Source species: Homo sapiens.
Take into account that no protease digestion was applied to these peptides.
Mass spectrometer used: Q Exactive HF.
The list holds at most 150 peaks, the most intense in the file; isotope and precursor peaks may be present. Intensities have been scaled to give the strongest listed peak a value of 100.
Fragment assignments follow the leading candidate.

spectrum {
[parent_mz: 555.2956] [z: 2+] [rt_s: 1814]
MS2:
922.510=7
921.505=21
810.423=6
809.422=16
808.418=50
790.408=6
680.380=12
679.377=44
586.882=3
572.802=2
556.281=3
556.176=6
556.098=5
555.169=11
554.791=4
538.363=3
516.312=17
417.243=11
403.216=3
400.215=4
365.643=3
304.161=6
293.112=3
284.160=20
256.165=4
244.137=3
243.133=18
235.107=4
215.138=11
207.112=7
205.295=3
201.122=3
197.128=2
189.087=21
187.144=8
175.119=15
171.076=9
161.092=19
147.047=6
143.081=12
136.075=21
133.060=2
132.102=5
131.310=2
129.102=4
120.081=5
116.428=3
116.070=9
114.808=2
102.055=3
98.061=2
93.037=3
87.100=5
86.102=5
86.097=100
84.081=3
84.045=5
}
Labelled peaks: 86.097 -> Imm-L/I | 87.100 -> Imm-L/I+i | 132.102 -> y1 | 136.075 -> Imm-Y | 161.092 -> a2 | 171.076 -> b2-18 | 187.144 -> int TL-28 | 189.087 -> b2 | 197.128 -> int TL-18 | 215.138 -> int TL | 284.160 -> b3-18 | 403.216 -> b4 | 679.377 -> b6 | 680.380 -> b6+i | 790.408 -> y7-18 | 808.418 -> y7 | 809.422 -> y7+i | 810.423 -> y7+2i | 921.505 -> y8 | 922.510 -> y8+i
Peptide matches:
1) STLTIYNANI 98%
Modifications: none | Share of listed intensity explained: 65% | Backbone bonds with an ion: 5 of 9 | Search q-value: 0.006 | Organism: Homo sapiens | Order taken from the database: S1-T2, I5-Y6, N7-N9